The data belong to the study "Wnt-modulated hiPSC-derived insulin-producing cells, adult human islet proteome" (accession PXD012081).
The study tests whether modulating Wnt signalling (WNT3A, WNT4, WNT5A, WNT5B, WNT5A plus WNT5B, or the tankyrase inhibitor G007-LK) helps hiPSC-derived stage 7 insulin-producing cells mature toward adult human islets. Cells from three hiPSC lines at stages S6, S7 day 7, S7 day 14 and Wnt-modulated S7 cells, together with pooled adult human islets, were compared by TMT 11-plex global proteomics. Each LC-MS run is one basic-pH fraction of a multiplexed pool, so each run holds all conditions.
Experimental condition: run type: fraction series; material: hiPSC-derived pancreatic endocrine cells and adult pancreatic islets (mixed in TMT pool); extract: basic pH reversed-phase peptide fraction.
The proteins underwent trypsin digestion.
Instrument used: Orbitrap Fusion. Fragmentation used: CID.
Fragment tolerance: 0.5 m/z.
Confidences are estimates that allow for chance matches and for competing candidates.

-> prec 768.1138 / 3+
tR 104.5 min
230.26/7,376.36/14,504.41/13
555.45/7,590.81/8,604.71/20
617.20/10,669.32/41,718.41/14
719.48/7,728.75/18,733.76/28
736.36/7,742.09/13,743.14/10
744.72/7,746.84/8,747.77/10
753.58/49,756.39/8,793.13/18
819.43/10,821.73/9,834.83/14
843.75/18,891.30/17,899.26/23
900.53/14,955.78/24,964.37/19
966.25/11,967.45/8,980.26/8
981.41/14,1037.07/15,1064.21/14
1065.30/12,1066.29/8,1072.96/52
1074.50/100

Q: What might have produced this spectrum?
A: (+229.16)-YITNK(+229.16)EEFTTLQK(+229.16)
Confidence: 0.99
Close rivals: none

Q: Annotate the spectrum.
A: b7^2 (669.32), y12^2 (955.78), y11^2 (899.26), b6^2 (604.71), b12^2 (964.37), b9^2 (793.13), b10^2 (843.75), y1 (376.36), y4 (718.41), y2 (504.41), y5 (819.43), y3 (617.20), y4+i (719.48)

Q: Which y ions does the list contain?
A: y1, y2, y3, y4, y5, y11 and y12.

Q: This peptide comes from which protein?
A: Putative protein PLEKHA9 (PLEKHA8P1, O95397), residues 256 to 268; the same sequence is also encoded elsewhere (other genes: 1).